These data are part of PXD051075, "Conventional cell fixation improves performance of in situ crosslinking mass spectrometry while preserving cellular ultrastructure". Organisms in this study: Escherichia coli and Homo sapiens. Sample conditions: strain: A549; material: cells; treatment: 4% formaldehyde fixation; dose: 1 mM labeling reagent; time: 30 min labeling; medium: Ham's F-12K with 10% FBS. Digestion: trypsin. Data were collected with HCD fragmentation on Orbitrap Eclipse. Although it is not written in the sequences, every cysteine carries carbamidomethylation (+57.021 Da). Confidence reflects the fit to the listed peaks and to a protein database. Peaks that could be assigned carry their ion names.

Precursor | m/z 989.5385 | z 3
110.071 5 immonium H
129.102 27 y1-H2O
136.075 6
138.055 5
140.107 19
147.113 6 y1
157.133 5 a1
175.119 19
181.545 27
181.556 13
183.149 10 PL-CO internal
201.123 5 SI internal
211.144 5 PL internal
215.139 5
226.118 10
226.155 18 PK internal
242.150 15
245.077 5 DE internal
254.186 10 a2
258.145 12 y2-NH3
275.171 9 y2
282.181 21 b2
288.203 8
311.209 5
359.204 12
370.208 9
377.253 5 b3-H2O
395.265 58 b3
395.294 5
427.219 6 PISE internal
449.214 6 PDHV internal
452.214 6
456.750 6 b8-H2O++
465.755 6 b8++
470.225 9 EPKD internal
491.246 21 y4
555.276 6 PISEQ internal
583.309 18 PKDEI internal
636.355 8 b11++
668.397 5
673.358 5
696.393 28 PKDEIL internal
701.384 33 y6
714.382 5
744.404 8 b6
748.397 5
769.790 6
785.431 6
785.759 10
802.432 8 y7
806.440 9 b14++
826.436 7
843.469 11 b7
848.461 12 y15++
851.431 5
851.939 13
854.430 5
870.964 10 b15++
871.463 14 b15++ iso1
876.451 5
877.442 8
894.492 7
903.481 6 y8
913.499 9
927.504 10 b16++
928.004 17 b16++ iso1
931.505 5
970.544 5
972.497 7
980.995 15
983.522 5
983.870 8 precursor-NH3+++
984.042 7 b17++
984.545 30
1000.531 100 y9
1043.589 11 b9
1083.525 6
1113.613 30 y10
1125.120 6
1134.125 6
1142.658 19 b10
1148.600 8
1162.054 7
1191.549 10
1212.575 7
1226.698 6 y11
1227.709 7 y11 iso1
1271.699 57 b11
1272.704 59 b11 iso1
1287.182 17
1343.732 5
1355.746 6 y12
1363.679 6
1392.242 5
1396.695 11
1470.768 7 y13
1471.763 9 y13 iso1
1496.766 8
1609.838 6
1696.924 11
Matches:
- K(+56.03)PLPDHVSIVEPKDEILPTTPISEQK | probable
Mods: propionylation on K1
Monoisotopic mass: 2965.6012 Da
Mass error: -2.5 ppm
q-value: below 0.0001
From protein: Small ribosomal subunit protein uS3 (RPS3, P23396)
Residues whose order the peaks leave open: K1-P2, P4-H6, P12-K13, P21-I22, S23-E24